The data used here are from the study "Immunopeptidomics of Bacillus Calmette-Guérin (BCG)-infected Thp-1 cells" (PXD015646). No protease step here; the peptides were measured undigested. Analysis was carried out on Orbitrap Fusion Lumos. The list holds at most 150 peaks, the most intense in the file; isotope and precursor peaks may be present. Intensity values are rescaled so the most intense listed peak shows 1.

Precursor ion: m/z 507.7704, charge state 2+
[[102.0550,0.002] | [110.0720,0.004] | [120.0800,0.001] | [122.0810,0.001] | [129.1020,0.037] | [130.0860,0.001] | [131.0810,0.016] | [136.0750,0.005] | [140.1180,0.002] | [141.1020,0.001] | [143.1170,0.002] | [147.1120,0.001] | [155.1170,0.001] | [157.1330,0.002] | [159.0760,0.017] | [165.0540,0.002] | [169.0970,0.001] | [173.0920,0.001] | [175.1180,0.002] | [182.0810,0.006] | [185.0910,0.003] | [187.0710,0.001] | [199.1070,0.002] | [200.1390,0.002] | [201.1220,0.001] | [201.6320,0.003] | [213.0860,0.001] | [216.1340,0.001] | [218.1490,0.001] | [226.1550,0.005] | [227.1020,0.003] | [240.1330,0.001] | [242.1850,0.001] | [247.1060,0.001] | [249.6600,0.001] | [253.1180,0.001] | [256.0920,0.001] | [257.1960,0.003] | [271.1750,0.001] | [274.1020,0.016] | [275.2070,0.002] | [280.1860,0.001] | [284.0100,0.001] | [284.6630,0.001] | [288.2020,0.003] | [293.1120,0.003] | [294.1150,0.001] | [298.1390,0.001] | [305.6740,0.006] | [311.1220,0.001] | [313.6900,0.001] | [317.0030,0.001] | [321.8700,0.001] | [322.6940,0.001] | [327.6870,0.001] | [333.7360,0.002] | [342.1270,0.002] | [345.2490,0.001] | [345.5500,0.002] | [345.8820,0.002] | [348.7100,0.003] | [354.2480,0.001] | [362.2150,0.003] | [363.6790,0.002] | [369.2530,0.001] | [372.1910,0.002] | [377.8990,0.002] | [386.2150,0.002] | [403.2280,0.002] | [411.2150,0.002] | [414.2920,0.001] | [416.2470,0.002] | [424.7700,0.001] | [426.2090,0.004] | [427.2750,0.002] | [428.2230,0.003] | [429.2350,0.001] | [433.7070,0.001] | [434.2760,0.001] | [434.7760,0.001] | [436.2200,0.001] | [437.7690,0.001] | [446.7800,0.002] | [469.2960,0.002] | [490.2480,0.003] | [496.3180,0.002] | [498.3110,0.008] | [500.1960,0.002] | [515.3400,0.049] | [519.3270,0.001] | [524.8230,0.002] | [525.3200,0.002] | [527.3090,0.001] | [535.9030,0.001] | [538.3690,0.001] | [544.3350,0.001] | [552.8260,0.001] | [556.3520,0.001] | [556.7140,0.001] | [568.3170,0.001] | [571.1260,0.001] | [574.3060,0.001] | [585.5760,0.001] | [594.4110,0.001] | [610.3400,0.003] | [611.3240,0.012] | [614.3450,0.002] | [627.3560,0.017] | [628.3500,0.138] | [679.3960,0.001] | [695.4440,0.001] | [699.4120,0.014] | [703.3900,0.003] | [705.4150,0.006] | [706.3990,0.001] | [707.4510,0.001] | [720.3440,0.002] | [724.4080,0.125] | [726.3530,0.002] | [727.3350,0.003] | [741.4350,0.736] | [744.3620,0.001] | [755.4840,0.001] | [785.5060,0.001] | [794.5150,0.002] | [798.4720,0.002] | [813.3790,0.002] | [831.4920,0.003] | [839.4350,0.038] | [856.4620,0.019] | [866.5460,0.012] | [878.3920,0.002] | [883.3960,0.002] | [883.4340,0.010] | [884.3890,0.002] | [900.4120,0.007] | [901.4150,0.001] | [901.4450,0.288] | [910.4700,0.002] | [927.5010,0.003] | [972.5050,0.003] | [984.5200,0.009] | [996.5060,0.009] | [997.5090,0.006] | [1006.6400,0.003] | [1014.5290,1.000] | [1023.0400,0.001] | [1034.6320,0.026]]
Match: SADPEARRL [0.99]
Mods: none; Molecular formula: C41H71N15O15; Precursor error: +0.8 ppm; Intensity explained: 74%; Cleavages seen: 7 of 8; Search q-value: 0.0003; Observed mass: 1013.526 Da; Order not shown by the fragments: A6-R7
Peak annotations:
102.0550	imm E
131.0810	a2+
159.0760	b2+
185.0910	internal-DP-CO
187.0710	internal-AD
199.1070	internal-PE-CO
213.0860	internal-DP
227.1020	internal-PE
249.6600	y4-NH3++
256.0920	b3-H2O+
271.1750	y2-NH3+
274.1020	b3+
288.2020	y2+
298.1390	internal-PEA
313.6900	y5-H2O++
322.6940	y5++
342.1270	internal-DPE
362.2150	y6-H2O++
427.2750	y3-NH3+
433.7070	b8-NH3++
498.3110	y4-NH3+
500.1960	b5+
515.3400	y4+
610.3400	internal-PEARR
627.3560	y5-NH3+
724.4080	y6-NH3+
727.3350	b7+
741.4350	y6+
839.4350	y7-NH3+
856.4620	y7+
883.4340	b8+
910.4700	y8-NH3+
927.5010	y8+
1014.5290	precursor+